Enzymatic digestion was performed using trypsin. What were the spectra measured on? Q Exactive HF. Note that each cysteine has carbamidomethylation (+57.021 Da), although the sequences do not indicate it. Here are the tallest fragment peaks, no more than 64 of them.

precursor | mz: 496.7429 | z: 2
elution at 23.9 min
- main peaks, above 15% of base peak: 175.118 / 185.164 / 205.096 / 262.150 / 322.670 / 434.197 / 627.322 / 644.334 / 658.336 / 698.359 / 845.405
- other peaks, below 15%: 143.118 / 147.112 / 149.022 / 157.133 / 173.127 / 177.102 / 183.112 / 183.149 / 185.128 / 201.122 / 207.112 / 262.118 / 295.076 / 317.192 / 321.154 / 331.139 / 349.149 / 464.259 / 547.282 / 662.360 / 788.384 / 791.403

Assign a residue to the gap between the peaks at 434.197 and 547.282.
The two peaks differ by 113.085; this matches leucine or isoleucine (L/I), residue mass 113.084.

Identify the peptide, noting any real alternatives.
FGGSPIGN(+0.98)SR [0.99]

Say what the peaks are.
y2	262.15
y6	644.33
y1	175.12
b2	205.10
y6++	322.67
y4	434.20
y9	845.41
b3	262.12
y8	788.38
b4-H2O	331.14
a4	321.15
b4	349.15
a2	177.10
y5	547.28

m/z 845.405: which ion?
That peak, m/z 845.405, is y9: the last 9 residues (GGSPIGNSR), charge 1+.

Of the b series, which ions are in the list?
b2, b3 and b4.